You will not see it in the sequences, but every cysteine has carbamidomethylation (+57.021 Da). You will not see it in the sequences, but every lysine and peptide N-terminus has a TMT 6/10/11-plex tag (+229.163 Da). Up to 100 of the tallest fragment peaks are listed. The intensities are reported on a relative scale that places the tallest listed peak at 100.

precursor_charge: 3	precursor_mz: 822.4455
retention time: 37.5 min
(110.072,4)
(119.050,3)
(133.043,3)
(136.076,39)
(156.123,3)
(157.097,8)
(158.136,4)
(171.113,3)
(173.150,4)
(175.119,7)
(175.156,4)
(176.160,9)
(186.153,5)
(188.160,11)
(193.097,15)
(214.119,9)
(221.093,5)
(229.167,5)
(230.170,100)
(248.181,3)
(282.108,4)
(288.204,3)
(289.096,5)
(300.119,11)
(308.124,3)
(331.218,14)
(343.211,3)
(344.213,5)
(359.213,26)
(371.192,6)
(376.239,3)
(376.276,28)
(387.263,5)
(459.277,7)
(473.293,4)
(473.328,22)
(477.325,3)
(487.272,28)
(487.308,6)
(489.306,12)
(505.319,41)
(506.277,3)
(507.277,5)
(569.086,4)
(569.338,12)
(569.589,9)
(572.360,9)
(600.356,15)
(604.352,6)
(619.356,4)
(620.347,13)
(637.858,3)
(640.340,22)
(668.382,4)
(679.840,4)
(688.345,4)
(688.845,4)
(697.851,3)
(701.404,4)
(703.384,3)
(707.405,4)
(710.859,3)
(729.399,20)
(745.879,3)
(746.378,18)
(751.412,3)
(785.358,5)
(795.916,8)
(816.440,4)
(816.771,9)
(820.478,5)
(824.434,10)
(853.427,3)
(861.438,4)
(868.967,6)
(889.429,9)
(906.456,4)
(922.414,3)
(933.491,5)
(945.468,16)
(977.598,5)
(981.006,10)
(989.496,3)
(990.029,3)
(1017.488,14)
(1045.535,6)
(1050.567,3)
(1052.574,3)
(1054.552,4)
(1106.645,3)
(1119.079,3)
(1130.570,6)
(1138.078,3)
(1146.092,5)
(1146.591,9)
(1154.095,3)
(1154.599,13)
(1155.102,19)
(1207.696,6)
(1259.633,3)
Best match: EQLECQLQTEKDEK
Reliability: almost certain, 99%
Calculated monoisotopic mass: 2464.3088 Da; Mass error: +2.4 ppm; Matched intensity: 50%; Bond coverage: 13 of 13; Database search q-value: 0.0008; Species: Mus musculus; Measured neutral mass: 2464.315 Da
Fragment annotation: y1+ = 376.276 | y2+ = 505.319 | y3+ = 620.347 | y4+ = 977.598 | y4++ = 489.306 | y5+ = 1106.645 | y6+ = 1207.696 | y6++ = 604.352 | y7++ = 668.382 | y10++ = 868.967 | y11++ = 933.491 | y12++ = 990.029 | b1+ = 359.213 | b2+ = 487.272 | b3+ = 600.356 | b4+ = 729.399 | b5+ = 889.429 | b6+ = 1017.488 | b7+ = 1130.570 | b12++ = 981.006 | b13++ = 1045.535 | y2-H2O+ = 487.308 | a1+ = 331.218 | a2+ = 459.277 | a3+ = 572.360 | a4+ = 701.404 | a5+ = 861.438 | a6+ = 989.496 | parent-H2O+++ = 816.440 | parent-NH3+++ = 816.771 | internal QLE = 371.192 | internal TEKD = 703.384 | immonium C(cam) = 133.043 | tag ion = 230.170

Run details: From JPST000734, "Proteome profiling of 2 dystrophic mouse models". Species sampled: Mus musculus. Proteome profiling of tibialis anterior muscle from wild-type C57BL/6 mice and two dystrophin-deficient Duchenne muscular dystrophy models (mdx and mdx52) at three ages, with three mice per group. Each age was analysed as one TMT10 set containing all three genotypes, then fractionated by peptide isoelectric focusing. Recorded for this sample: strain: C57BL/6 background; material: tibialis anterior muscle; health: mixed: healthy and Duchenne muscular dystrophy models; time: 16 weeks of age; multiplexed genotypes: wild type, mdx, mdx52 (3 mice each); fraction: IEF fraction 36. Proteolytic enzyme: trypsin. MS/MS on Q Exactive, fragmentation by HCD.